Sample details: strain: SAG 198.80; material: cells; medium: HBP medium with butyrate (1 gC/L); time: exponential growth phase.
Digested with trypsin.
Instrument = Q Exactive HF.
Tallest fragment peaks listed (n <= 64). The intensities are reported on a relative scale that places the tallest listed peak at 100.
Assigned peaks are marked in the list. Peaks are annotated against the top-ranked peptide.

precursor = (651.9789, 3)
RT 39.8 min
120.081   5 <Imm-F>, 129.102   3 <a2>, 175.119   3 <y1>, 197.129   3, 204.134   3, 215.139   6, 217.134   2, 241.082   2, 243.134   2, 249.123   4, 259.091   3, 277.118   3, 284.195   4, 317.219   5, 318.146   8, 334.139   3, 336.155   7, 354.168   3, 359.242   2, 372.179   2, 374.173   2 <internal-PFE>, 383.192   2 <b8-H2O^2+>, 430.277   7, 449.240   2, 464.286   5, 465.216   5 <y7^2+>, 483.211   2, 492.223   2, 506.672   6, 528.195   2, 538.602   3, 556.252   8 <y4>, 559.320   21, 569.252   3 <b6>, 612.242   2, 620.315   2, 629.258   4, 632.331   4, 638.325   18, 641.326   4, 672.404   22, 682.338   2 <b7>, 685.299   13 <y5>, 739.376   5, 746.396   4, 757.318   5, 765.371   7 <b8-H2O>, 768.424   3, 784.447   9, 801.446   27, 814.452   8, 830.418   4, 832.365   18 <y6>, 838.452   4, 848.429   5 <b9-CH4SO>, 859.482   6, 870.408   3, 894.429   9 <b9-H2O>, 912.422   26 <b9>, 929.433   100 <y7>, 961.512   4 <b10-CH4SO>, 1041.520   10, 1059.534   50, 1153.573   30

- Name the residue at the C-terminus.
  Arginine (R)

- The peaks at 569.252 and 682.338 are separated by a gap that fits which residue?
  Gap of 113.086 observed, consistent with residue mass 113.084 for leucine or isoleucine (L/I).

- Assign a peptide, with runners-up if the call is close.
  - GVHGAM[+15.9949]LTEIPFEYMSR (99%)
Probable co-eluting peptide: ELEEEIEALAR, charge 2, m/z 651.33; its peaks: b2 243.134, y3 359.242, b3 372.179, y4 430.277, y5 559.320, y6 672.404, y7 801.446, y9 1059.534